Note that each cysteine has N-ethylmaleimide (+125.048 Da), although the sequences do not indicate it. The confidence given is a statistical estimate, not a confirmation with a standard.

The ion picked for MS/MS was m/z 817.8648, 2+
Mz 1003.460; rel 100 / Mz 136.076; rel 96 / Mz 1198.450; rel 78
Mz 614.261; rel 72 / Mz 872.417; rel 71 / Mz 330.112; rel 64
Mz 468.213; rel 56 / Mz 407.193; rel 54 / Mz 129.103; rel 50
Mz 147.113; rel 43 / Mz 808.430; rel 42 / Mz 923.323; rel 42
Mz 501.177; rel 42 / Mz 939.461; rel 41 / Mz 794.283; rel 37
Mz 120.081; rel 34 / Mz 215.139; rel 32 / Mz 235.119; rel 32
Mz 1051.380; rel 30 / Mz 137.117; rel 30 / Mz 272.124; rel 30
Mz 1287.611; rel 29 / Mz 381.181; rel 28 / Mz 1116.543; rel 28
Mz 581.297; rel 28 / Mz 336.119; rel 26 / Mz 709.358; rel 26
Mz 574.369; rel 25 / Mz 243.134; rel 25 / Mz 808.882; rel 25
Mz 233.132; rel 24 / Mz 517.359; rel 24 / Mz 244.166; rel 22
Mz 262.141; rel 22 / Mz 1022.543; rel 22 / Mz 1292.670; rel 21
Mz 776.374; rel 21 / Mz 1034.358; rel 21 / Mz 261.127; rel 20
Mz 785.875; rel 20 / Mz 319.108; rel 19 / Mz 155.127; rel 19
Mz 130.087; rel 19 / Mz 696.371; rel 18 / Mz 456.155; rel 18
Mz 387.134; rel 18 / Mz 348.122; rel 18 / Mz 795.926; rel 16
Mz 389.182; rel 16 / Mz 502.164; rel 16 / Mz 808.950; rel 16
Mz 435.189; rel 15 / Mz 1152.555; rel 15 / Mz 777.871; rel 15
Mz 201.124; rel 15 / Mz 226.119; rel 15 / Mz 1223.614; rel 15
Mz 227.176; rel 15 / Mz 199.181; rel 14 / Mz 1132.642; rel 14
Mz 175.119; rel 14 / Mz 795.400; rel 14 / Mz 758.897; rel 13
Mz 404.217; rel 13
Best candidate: EAM[Oxidation]GNIMYQLSSM[Oxidation]K
Reliability: 0.99
Alternatives: n/a
Mods: oxidation on M3 and oxidation on M13
Formula: C67H111N17O24S3
Precursor mass error: +0.0 ppm
Intensity explained: 47%
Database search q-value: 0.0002
Protein match: V-type proton ATPase catalytic subunit A isoform 2 (Vha68-2, Q27331)
Location: 569-582
Organism: Drosophila melanogaster
Labelled peaks:
mz,ion
147.113,y1
381.181,y3
468.213,y4
581.297,y5
709.358,y6
872.417,y7
1003.460,y8
1116.543,y9
1287.611,y11
348.122,b3
129.103,y1-H2O
130.087,y1-NH3
404.217,y4-CH4SO
939.461,y8-CH4SO
1223.614,y11-CH4SO
330.112,b3-H2O
387.134,b4-H2O
501.177,b5-H2O
502.164,b5-NH3
614.261,b6-H2O
319.108,internal M[Oxidation]GN
435.189,internal LSSM[Oxidation]
136.076,immonium Y

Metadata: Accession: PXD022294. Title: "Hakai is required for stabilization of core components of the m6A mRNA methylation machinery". Sample source (organism): Drosophila melanogaster. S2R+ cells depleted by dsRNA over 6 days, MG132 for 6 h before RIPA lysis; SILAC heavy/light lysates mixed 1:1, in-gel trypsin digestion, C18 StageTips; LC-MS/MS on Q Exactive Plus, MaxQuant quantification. Conditions of this sample: strain: S2R+; material: cells; silac mix: Hakai knockdown (heavy) vs lacZ control knockdown (light), forward. Proteins were subjected to digestion with trypsin. Data were collected with HCD fragmentation on Q Exactive Plus.